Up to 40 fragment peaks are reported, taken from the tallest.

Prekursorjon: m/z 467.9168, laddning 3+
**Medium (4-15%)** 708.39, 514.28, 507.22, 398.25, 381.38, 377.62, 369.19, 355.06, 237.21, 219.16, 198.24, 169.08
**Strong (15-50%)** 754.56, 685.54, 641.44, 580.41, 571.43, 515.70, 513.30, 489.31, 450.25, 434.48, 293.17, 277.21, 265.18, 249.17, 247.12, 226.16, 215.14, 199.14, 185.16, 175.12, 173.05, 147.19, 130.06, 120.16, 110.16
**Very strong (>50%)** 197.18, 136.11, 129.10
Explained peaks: 147.19 = y1 +K; 398.25 = y3 +NH; 513.30 = y4 +D; 641.44 = y5 +K; 754.56 = y6 +L; 434.48 = y7 2+ +L; 580.41 = y9 2+ +EY; 129.10 = y1-H2O; 215.14 = a2; 110.16 = Imm-H; 136.11 = Imm-Y
Ranking:
1. EIEYLLKDNHK (99%)
PTMs: none | Theoretical neutral mass: 1400.7300 Da | Precursor error: -1.0 ppm | Intensity explained: 37% | Backbone bonds with an ion: 7 of 10 | Neutral mass: 1400.729 Da | Order not shown by the fragments: E1-I2, E3-Y4, N9-H10

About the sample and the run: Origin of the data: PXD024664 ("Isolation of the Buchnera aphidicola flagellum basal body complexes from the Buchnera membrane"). The sample derives from Buchnera aphidicola str. APS (Acyrthosiphon pisum). The sample: strain: APS (symbiont of Acyrthosiphon pisum); material: Buchnera cells isolated from pea aphids; host: Acyrthosiphon pisum line LSR1, 4th instar. Cleaved with trypsin. Spectra were acquired on Orbitrap Fusion. Fragment masses are of low resolution, good to about 0.5 m/z.